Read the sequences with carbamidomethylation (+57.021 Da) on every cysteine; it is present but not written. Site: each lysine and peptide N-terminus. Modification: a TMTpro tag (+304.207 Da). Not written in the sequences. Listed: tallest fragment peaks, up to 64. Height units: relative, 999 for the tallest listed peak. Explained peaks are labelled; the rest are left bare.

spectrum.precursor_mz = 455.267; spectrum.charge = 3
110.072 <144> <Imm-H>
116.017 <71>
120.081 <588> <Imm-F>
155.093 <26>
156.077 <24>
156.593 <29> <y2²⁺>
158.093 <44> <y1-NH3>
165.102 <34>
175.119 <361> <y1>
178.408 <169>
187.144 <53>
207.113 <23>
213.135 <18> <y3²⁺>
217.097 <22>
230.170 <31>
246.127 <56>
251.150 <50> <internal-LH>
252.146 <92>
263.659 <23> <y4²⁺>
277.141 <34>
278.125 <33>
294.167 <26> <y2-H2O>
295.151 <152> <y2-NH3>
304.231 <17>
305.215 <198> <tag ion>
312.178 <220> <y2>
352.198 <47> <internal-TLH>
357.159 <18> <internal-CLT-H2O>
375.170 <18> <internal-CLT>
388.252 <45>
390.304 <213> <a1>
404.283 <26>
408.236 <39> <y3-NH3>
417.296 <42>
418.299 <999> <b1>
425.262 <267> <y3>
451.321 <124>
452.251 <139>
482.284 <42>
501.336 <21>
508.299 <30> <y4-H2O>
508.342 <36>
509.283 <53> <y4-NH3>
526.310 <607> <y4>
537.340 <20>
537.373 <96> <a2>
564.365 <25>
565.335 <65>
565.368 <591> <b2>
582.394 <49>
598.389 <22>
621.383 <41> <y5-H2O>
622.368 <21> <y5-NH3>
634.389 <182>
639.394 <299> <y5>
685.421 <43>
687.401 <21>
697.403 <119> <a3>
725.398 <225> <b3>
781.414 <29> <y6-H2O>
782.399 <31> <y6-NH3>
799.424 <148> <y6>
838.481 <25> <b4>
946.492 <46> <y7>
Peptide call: LFCLTLHR (99%)
PTMs: only the fixed ones; Molecular formula: C56[13C]7H103N15[15N]2O14S; Matched intensity: 79%; Backbone bonds with an ion: 7 of 7; Observed mass: 1362.779 Da; Order taken from the database: none

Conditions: This one is from Homo sapiens. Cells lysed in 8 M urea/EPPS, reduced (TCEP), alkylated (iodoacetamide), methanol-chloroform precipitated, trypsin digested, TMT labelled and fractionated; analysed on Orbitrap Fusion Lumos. The sample was digested using trypsin. Measured on Orbitrap Fusion Lumos (HCD).